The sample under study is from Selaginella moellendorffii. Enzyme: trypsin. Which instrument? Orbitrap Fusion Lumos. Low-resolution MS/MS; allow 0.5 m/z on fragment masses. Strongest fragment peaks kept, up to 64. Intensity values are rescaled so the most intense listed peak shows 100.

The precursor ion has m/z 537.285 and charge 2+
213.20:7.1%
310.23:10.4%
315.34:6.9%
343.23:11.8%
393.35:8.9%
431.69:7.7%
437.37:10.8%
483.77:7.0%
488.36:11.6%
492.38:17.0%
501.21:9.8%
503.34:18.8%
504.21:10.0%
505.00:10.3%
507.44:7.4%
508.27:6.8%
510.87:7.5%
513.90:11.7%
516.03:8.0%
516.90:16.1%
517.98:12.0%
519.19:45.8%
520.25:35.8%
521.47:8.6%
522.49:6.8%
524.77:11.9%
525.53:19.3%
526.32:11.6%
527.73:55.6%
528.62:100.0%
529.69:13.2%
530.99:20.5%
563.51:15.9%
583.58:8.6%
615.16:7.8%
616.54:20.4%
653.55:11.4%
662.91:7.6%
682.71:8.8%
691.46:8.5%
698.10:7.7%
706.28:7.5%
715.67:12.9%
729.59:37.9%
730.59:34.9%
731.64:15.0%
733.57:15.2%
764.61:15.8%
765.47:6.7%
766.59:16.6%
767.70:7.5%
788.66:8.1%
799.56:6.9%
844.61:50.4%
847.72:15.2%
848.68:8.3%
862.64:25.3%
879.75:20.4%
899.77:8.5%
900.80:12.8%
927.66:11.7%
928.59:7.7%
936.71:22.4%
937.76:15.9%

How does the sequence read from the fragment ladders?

The precursor m/z of 537.285 at charge 2+ translates to a neutral mass of 1072.555 Da.

y ladder, read from the C-terminal end, beginning with water plus a proton (19.018):
y2 310.23: +291.21 = tentatively K/Q + Y, order unknown
y(n) 653.55: +343.32 = residues not identified by this step
y(n) 766.59: +113.04 = L/I
y(n) 879.75: +113.16 = L/I
y(n) 936.71: +56.96 = G
End of the y ladder to MH+: 136.85 = H

b ions: N-terminus first, starting mass one proton (1.007):
b(n) 764.61: +763.60 = residues not identified by this step
b(n) 927.66: +163.05 = Y
From the last b ion to the whole peptide (MH+, less water): 127.89 = K/Q

From these steps alone: HGLL[343.32]Y(K/Q). Each L may be isoleucine.

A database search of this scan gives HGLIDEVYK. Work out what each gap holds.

343.32 Da is DEV, whose residues add up to 343.138.
Calculated mass 1072.555 Da; observed 1072.555 Da.

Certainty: 0.99
Peak annotations: 310.23 [y2] | 528.62 [prec-H2O^2+] | 653.55 [y5] | 764.61 [b7] | 765.47 [b7 iso1] | 766.59 [y6] | 767.70 [y6 iso1] | 862.64 [y7-NH3] | 879.75 [y7] | 927.66 [b8] | 928.59 [b8 iso1] | 936.71 [y8] | 937.76 [y8 iso1]